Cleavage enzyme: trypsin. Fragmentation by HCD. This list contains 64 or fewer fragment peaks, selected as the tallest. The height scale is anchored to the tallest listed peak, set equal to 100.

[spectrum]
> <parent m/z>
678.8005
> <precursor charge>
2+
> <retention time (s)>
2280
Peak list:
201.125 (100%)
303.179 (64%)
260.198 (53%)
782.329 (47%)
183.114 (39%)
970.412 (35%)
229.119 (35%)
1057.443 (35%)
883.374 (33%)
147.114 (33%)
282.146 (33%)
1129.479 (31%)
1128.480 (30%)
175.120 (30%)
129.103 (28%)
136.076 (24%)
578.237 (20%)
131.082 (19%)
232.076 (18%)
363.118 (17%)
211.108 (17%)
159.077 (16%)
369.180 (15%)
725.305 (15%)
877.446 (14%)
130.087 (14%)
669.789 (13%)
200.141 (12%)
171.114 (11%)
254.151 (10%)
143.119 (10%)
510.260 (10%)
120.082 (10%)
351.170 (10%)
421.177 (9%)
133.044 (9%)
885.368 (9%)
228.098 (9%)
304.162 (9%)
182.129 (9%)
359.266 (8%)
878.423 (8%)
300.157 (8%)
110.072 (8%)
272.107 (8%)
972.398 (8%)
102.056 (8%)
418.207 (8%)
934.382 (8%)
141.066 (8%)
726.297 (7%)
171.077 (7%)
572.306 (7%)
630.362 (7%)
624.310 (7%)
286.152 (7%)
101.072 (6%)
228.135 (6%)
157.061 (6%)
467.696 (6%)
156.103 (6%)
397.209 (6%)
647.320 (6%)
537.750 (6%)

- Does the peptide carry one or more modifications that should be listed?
  Yes, specifically deamidation on Q1 and carbamidomethylation on C9.

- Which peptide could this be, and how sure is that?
  Q[Deamidated]VASSTGFC[Carbamidomethyl]DQR
Match probability: 99%

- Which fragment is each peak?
  201.125 a2; 303.179 y2; 782.329 y6; 970.412 y8; 229.119 b2; 1057.443 y9; 883.374 y7; 282.146 b3-H2O; 1129.479 y10 M+1; 1128.480 y10; 175.120 y1; 578.237 y4; 131.082 internal-AS-CO; 211.108 b2-H2O; 159.077 internal-AS; 369.180 b4-H2O; 725.305 y5; 669.789 p-H2O++; 171.114 internal-VA; 143.119 internal-VA-CO; 120.082 Imm-F; 133.044 Imm-C(cam); 300.157 b3; 102.056 a1; 418.207 y3; 141.066 internal-AS-H2O; 286.152 y2-NH3; 101.072 Imm-Q